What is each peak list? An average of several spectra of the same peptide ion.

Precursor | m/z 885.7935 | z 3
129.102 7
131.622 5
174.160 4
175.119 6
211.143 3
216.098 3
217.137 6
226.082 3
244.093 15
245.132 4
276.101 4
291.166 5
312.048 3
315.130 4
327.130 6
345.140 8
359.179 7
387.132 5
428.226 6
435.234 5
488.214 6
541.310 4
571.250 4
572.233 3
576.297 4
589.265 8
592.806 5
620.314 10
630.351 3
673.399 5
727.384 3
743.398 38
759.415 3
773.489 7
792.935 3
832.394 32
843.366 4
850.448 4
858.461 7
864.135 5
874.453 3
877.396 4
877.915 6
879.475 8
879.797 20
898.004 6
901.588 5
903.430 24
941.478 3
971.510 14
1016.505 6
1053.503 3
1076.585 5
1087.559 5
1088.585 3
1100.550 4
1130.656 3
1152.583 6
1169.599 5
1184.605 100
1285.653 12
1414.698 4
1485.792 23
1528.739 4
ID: QM[Oxidation]Q[Deamidated]VGGKDPLVPEENDKTTVIALR (prob. 0.55) / Q[Deamidated]M[Oxidation]QVGGKDPLVPEENDKTTVIALR (prob. 0.35)
The site of the modification is ambiguous.
Organism: Escherichia coli
Ions assigned under the best match: {"y13^2": 743.398, "y13": 1485.792, "prec-H2O^3": 879.797, "internal-EN": 244.093, "y7": 773.489, "b11-H2O": 1152.583, "y1": 175.119, "y16^2": 898.004, "b3-H2O": 387.132, "y8": 901.588, "y20^2": 1076.585, "b2": 276.101, "b8-H2O": 843.366, "y14^2": 792.935, "y11^2": 630.351, "b10-H2O": 1053.503, "internal-PL": 211.143, "internal-EN-CO": 216.098, "y10": 1130.656, "internal-EN-H2O": 226.082}

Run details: Organism of origin: Escherichia coli. MS/MS fragmentation: HCD.